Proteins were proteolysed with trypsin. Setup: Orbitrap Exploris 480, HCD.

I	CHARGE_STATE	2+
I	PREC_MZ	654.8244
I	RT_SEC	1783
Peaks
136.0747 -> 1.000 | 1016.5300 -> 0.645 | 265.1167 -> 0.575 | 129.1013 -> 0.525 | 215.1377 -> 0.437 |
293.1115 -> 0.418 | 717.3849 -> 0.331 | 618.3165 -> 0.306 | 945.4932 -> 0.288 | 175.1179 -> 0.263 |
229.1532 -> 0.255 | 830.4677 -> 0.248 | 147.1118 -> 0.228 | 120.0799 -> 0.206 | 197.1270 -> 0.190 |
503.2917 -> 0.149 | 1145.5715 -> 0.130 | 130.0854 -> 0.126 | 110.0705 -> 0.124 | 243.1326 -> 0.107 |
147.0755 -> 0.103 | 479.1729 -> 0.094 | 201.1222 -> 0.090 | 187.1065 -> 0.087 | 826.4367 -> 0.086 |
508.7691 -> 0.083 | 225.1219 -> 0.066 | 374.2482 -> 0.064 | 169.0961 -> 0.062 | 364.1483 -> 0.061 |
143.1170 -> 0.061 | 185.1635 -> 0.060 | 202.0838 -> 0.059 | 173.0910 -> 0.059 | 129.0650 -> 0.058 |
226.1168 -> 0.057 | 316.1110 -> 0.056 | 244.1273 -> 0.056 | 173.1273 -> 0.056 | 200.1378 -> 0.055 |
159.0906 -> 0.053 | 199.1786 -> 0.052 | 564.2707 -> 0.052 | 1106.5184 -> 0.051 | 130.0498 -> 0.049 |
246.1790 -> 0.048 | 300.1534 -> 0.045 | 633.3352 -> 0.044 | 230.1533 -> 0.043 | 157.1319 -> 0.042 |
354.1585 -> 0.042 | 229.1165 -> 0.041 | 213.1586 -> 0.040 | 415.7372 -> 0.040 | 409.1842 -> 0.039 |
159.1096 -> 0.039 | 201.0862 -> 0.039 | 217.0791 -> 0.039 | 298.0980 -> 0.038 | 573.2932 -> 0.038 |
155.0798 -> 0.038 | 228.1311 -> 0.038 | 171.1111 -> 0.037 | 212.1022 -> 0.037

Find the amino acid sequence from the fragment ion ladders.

Taking the precursor at m/z 654.8244 with its charge of 2+, we get a neutral mass of 1307.634 Da.

y-ion ladder, read starting at the C-terminus, from H2O plus a proton (19.018):
y1 175.1179: +156.1001 = R
y3 374.2482: +199.1303 = a gap that may be A + K (this step gives no order)
y4 503.2917: +129.0435 = E
y5 618.3165: +115.0248 = D
y6 717.3849: +99.0684 = V
y7 830.4677: +113.0828 = L/I
y8 945.4932: +115.0255 = D
y9 1016.5300: +71.0368 = A
y10 1145.5715: +129.0415 = E
MH+ - last y ion: 163.07 = Y

For the b series, read from the N-terminus and start from a proton (1.007):
b2 293.1115: +292.1042 = a gap that may be E + Y (this step gives no order)
b3 364.1483: +71.0368 = A
b4 479.1729: +115.0246 = D

Putting the steps together: YEADLVDE<199.1303>R. This is not a full sequence. L = Leu or Ile.

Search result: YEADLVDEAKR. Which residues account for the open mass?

AK weighs 199.132, for the gap of 199.1303.
Calculated mass 1307.636 Da; observed 1307.634 Da.

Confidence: 99%
Fragment annotation:
m/z 136.0747: immonium Y
m/z 173.0910: int(EA-CO)
m/z 175.1179: y1
m/z 185.1635: int(LV-CO)
m/z 200.1378: int(AK)
m/z 201.0862: int(EA)
m/z 201.1222: int(DL-CO)
m/z 213.1586: int(LV)
m/z 229.1165: int(DL)
m/z 265.1167: a2
m/z 293.1115: b2
m/z 300.1534: int(ADL)
m/z 316.1110: int(EAD)
m/z 364.1483: b3
m/z 374.2482: y3
m/z 415.7372: y7^2+
m/z 479.1729: b4
m/z 503.2917: y4
m/z 508.7691: y9^2+
m/z 573.2932: y10^2+
m/z 618.3165: y5
m/z 717.3849: y6
m/z 830.4677: y7
m/z 945.4932: y8
m/z 1016.5300: y9
m/z 1145.5715: y10